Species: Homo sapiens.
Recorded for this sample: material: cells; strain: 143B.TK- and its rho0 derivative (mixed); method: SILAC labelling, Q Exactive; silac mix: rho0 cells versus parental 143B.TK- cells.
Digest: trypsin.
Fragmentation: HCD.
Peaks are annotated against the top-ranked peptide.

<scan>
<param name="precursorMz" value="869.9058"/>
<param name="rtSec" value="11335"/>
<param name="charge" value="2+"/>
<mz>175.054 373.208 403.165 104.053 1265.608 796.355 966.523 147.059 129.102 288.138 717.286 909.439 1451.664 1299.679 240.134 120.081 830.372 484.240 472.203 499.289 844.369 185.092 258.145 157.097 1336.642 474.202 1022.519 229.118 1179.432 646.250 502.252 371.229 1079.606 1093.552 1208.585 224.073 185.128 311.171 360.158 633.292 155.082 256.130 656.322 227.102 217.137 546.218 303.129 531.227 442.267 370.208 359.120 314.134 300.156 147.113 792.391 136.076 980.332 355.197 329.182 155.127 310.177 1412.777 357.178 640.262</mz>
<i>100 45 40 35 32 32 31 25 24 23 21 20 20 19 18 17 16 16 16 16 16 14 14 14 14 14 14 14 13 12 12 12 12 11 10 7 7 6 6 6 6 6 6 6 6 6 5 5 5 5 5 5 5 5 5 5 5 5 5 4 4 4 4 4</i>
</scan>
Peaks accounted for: 104.053 -> M immonium; 129.102 -> y1-H2O; 136.076 -> Y immonium; 147.059 -> a1; 147.113 -> y1; 175.054 -> b1; 185.128 -> internal-AL; 227.102 -> internal-EP; 229.118 -> internal-ID; 258.145 -> y2-H2O; 288.138 -> b2; 300.156 -> internal-IDA; 355.197 -> y3-H2O; 357.178 -> internal-IDAG; 359.120 -> internal-DAGD; 373.208 -> y3; 403.165 -> b3; 474.202 -> b4; 484.240 -> y4-H2O; 502.252 -> y4; 531.227 -> b5; 633.292 -> y5; 646.250 -> b6; 717.286 -> b7; 796.355 -> y6; 830.372 -> b8; 909.439 -> y7; 1022.519 -> y8; 1093.552 -> y9; 1208.585 -> y10; 1265.608 -> y11; 1336.642 -> y12; 1451.664 -> y13
First choice: [+43.0058]-MIDAGDALIYMEPEK
Match probability: 0.99
Modifications: carbamylation on the N-terminus | Monoisotopic mass: 1737.7954 Da | Mass error: +1.0 ppm | Protein's organism: Homo sapiens | Order not fixed by the main ion series: P13-E14